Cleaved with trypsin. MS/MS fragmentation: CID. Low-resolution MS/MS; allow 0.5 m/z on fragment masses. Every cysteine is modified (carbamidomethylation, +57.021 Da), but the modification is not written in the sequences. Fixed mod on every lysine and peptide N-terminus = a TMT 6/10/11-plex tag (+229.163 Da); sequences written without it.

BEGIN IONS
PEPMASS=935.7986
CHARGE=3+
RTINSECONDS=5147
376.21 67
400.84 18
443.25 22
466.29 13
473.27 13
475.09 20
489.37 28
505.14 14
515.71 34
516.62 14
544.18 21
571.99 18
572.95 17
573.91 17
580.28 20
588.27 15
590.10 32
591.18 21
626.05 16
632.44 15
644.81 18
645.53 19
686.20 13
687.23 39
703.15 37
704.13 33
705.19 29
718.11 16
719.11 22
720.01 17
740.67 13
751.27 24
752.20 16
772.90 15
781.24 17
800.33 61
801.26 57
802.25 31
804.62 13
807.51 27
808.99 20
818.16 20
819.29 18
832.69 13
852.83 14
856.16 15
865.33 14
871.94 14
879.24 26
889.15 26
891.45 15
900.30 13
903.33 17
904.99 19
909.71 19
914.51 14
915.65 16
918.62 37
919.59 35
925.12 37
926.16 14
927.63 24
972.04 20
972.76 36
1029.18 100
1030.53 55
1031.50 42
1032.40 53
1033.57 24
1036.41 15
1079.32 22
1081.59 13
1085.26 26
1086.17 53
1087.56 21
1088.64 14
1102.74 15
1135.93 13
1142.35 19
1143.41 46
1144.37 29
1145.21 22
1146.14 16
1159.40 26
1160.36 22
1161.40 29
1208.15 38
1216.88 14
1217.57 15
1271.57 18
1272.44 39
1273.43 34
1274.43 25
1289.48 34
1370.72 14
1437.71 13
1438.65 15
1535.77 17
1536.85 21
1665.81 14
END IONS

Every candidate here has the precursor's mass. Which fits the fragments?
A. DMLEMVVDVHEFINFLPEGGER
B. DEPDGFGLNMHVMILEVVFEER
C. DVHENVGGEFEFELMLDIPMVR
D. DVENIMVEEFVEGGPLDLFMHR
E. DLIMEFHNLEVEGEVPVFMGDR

D, namely DVENIMVEEFVEGGPLDLFMHR. Number of matched b and y ions: 4 for A, 5 for B, 3 for C, 16 for D and 2 for E.

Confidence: confident
Ion assignments: 443.25 (y3) | 590.10 (y4) | 703.15 (y5) | 818.16 (y6) | 1085.26 (y9) | 1142.35 (y10) | 1271.57 (y11) | 1370.72 (y12) | 687.23 (b4) | 800.33 (b5) | 1030.53 (b7) | 1159.40 (b8) | 832.69 (b12^2+) | 466.29 (y7^2+ or b6^2+) | 686.20 (y5-NH3 or y12^2+) | 1031.50 (b7 M+1) | 1160.36 (b8 M+1)